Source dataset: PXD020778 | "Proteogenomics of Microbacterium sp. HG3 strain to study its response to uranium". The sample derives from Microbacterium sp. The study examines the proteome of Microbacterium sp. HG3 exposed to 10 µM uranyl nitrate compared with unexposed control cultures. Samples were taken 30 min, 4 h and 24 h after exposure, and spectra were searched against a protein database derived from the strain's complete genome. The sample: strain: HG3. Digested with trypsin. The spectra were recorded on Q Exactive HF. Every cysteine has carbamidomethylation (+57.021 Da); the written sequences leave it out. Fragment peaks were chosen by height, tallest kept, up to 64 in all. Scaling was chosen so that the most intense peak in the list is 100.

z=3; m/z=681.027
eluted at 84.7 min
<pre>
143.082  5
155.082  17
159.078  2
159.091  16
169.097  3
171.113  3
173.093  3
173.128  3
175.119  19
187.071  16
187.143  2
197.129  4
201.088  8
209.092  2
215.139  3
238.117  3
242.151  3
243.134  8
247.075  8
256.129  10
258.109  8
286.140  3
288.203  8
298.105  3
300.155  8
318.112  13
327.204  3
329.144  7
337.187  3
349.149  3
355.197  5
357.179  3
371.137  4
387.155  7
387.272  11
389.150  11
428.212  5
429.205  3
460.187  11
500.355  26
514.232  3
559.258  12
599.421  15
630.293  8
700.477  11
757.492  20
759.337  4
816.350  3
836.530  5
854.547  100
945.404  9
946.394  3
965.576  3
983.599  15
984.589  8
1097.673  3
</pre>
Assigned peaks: 175.119 y1 +R; 288.203 y2 +I; 387.272 y3 +V; 500.355 y4 +I; 599.421 y5 +V; 700.477 y6 +T; 757.492 y7 +G; 854.547 y8 +P; 983.599 y9 +E; 143.082 b2 +AA; 389.150 b4 +MD; 460.187 b5 +A; 559.258 b6 +V; 630.293 b7 +A; 759.337 b8 +E; 816.350 b9 +G; 945.404 b10 +E; 836.530 y8-H2O; 965.576 y9-H2O; 371.137 b4-H2O; 155.082 internal PG; 159.078 internal GT; 171.113 internal AV; 173.093 internal AE-CO; 187.071 internal DA; 201.088 internal AE; 215.139 internal EI-CO; 238.117 internal PGT-H2O; 242.151 internal AVA; 243.134 internal EI; 247.075 internal MD; 256.129 internal PGT; 258.109 internal AEG; 286.140 internal DAV; 300.155 internal VAE; 318.112 internal AMD; 355.197 internal PGTV; 357.179 internal DAVA; 387.155 internal AEGE
Candidates:
1. AAMDAVAEGEIEPGTVIVIR | very strong, 99%
Modifications: none | Formula: C88H149N23O30S | Monoisotopic mass: 2040.0561 Da | Bonds covered: 17 of 19 | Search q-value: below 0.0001 | Protein: Dihydroxy-acid dehydratase (ilvD, A0ACD4B1S8) | Location: 431-450 | Measured neutral mass: 2040.059 Da | Order not shown by the fragments: M3-D4